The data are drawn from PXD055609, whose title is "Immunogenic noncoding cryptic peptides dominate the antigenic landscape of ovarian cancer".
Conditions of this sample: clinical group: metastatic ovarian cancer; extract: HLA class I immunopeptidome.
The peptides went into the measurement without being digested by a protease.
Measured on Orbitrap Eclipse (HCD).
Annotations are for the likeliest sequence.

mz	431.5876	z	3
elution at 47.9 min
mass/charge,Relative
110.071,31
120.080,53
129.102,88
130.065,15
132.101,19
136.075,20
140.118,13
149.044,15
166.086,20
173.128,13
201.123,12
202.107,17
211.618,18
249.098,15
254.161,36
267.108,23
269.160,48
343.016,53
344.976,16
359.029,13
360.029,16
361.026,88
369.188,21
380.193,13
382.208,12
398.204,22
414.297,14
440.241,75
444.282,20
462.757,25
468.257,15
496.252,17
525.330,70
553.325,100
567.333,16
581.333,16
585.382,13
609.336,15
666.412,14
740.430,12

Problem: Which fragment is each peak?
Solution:
ion	m/z
immonium H	110.071
y1	132.101
b3-H2O^2+	211.618
b2	254.161
y2	269.160
y3-H2O	380.193
y3	398.204
b3	440.241
internal-TKEH	496.252
a4	525.330
b4	553.325
b9^2+	581.333
y5-H2O	609.336
b5	666.412
y6	740.430

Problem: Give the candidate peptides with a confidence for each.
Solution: RPWLITKEHI
Confidence: 0.99
Other possibilities: n/a

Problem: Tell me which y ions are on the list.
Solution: y1, y2, y3 and y6.

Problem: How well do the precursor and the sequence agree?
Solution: Calculation gives m/z 431.5873, hence an error of +0.7 ppm.

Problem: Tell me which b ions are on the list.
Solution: b2, b3, b4, b5 and b9.